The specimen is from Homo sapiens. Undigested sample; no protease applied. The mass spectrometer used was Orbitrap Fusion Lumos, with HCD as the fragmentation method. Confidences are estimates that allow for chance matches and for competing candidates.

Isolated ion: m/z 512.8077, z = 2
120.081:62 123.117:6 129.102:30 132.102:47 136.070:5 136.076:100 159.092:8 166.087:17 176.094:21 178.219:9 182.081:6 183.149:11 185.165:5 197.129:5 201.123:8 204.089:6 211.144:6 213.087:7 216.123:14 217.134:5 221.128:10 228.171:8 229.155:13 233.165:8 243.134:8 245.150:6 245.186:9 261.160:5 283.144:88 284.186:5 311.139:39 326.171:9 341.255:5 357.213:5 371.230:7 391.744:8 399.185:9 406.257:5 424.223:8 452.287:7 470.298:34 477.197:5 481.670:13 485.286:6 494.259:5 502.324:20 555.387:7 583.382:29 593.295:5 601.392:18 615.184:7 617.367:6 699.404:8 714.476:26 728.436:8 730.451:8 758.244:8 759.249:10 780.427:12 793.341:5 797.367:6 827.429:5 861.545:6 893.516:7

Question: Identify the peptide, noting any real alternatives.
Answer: YFIVKEIL
Est. probability: 99%

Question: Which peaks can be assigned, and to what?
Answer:
m/z 120.081: Imm-F
m/z 132.102: y(1)
m/z 136.076: Imm-Y
m/z 228.171: internal VK
m/z 233.165: internal FI-CO
m/z 243.134: internal EI
m/z 245.186: y(2)
m/z 261.160: internal FI
m/z 283.144: a(2)
m/z 311.139: b(2)
m/z 341.255: internal IVK
m/z 357.213: internal VKE
m/z 371.230: internal KEI
m/z 424.223: b(3)
m/z 470.298: internal IVKE
m/z 502.324: y(4)
m/z 583.382: y(5)-H2O
m/z 601.392: y(5)
m/z 714.476: y(6)
m/z 780.427: b(6)
m/z 861.545: y(7)
m/z 893.516: b(7)